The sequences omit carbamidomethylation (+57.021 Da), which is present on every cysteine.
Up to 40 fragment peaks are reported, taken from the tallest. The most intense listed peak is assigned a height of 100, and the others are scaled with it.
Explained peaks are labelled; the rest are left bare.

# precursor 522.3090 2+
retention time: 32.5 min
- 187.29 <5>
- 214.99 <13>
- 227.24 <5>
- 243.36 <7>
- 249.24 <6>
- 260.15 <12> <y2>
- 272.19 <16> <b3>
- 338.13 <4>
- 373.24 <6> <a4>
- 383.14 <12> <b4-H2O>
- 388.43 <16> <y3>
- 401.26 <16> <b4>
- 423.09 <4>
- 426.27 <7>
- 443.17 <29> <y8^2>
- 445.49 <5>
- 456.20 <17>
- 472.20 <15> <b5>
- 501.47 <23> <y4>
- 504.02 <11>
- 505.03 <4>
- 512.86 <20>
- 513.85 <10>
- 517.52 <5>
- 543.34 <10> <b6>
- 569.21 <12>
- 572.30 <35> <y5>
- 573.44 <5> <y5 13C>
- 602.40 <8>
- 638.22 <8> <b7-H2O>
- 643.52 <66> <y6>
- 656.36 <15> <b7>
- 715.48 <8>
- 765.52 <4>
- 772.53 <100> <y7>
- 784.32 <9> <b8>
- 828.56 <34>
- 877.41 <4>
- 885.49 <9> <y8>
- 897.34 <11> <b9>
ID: TGIEAALQLK
Certainty: 99%
Other candidates: none found
PTMs: none | Precursor error: +1.1 ppm | Explained intensity: 68% | From protein: Electron transfer flavoprotein small subunit (acrB_2, A0A136WBL4) | Protein's organism: Anaerotignum neopropionicum | Measured neutral mass: 1042.603 Da | Residues the ladder does not order: T1-G2

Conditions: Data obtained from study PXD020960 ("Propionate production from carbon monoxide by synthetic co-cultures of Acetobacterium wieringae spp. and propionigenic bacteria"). The study's record names Acetobacterium wieringae and Anaerotignum neopropionicum DSM 3847. Sample details: strain: Acetobacterium wieringae strain JM + Anaerotignum neopropionicum DSM 3847; material: cell pellet; treatment: carbon monoxide with 20 mM acetate; medium: basal medium with 1 mM formate, 0.1 g/L yeast extract, 20 mM acetate, CO/N2/CO2 (50:30:20) headspace; time: day 15; extract: SDS lysate, in-gel trypsin digest; fraction: gel slice 3. Protease: trypsin. Instrument: LTQ Orbitrap, CID. Fragment masses are of low resolution, good to about 0.5 m/z.